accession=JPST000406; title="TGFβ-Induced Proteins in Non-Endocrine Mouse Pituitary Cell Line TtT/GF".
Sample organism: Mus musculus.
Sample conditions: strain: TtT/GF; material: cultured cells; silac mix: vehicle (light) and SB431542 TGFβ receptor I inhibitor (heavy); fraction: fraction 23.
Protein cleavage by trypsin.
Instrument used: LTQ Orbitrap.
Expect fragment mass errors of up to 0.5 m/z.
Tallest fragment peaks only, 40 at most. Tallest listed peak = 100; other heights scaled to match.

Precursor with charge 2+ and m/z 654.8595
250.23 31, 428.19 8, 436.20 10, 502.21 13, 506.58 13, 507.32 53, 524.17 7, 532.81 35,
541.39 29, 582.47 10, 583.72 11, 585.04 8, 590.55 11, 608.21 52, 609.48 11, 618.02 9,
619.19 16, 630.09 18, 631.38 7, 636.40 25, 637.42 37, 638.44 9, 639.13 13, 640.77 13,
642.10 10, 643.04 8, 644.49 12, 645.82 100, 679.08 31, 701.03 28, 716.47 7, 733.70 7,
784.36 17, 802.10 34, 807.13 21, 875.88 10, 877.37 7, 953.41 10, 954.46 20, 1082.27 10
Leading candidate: IIQFQATPC[+57.0215]PK[+6.0201]
P(correct): 99%
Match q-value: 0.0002
Protein: Recombining binding protein suppressor of hairless (Rbpj, P31266)
Taxon: Mus musculus
Order not fixed by the main ion series: P8-C9, P10-K11
Annotation: 250.23 -> y2 | 507.32 -> y4 | 608.21 -> y5 | 679.08 -> y6 | 807.13 -> y7 | 954.46 -> y8 | 1082.27 -> y9 | 502.21 -> b4 | 630.09 -> b5 | 701.03 -> b6 | 802.10 -> b7 | 645.82 -> p-H2O++